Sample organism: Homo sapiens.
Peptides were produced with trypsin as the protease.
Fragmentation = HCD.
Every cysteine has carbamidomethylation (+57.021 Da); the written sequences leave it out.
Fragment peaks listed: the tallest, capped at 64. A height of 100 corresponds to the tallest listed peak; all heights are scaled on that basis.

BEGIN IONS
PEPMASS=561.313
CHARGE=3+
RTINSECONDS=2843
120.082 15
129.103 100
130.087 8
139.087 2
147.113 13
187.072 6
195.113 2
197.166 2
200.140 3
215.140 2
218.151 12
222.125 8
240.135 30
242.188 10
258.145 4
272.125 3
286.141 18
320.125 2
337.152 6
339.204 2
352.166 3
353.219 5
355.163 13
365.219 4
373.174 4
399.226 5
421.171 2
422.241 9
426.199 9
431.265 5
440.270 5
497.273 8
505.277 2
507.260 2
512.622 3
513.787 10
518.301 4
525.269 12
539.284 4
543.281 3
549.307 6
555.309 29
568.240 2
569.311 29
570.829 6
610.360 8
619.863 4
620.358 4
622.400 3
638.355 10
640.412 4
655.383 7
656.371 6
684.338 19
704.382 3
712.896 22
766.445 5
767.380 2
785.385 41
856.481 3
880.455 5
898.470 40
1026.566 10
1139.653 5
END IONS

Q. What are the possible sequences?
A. EKDAVLKLTDFGFAK
Probability correct: 99%
Alternative assignments: none

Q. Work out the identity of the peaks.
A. 120.082 -> immonium F | 129.103 -> y1-H2O | 130.087 -> y1-NH3 | 147.113 -> y1 | 187.072 -> internal DA | 200.140 -> y2-H2O | 215.140 -> internal LT | 218.151 -> y2 | 240.135 -> b2-H2O | 242.188 -> internal LK | 258.145 -> b2 | 286.141 -> internal DAV | 320.125 -> internal DFG | 352.166 -> internal FGF | 355.163 -> b3-H2O | 365.219 -> y3 | 373.174 -> b3 | 399.226 -> internal DAVL | 421.171 -> internal TDFG | 422.241 -> y4 | 426.199 -> b4-H2O | 440.270 -> b8-H2O^2 | 505.277 -> y9-NH3^2 | 513.787 -> y9^2 | 518.301 -> y14^3 | 525.269 -> b5-H2O | 543.281 -> b5 | 555.309 -> prec-H2O^3 | 569.311 -> y5 | 619.863 -> y11^2 | 638.355 -> b6-H2O | 655.383 -> y12^2 | 684.338 -> y6 | 704.382 -> y13-NH3^2 | 712.896 -> y13^2 | 766.445 -> b7-H2O | 767.380 -> y7-H2O | 785.385 -> y7 | 880.455 -> y8-H2O | 898.470 -> y8 | 1026.566 -> y9 | 1139.653 -> y10